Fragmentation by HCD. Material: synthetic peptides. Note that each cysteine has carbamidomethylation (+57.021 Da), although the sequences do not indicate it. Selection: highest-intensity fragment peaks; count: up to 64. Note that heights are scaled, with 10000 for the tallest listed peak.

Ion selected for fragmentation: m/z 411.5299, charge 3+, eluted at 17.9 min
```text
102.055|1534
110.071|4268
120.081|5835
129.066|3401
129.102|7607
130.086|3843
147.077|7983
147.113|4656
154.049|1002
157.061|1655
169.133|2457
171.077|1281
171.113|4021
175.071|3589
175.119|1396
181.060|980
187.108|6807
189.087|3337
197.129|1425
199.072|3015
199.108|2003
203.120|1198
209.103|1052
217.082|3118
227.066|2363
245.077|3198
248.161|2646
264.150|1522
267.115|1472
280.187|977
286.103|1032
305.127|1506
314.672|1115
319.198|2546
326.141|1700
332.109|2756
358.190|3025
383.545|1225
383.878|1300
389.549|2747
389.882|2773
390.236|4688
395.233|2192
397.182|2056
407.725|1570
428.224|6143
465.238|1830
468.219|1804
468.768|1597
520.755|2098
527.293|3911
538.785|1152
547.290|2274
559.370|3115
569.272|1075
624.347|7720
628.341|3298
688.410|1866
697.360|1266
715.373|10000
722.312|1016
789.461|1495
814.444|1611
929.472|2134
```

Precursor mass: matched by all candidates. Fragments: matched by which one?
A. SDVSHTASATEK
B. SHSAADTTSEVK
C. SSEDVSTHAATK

C
Tally of matched b and y ions: 1 for A, 1 for B and 15 for C.

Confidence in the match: secure, 99%
Matched peaks: y1 = 147.11, y2 = 248.16, y3 = 319.20, y4 = 390.24, y5 = 527.29, y5^2 = 264.15, y6 = 628.34, y6^2 = 314.67, y7 = 715.37, y7^2 = 358.19, y8 = 814.44, y8^2 = 407.73, y9 = 929.47, y9^2 = 465.24, b2 = 175.07, y1-H2O = 129.10, y1-NH3 = 130.09, y4-NH3^2 = 187.11, y7-H2O = 697.36, y10-H2O^2 = 520.76, b2-H2O = 157.06, b3-H2O = 286.10, a2 = 147.08, internal-ST-H2O = 171.08, internal-ST = 189.09, internal-SE-H2O = 199.07, internal-HA = 209.10, internal-SE = 217.08, internal-ED-H2O = 227.07, internal-ED = 245.08, internal-SED = 332.11, internal-STHA = 397.18, immonium E = 102.06, immonium H = 110.07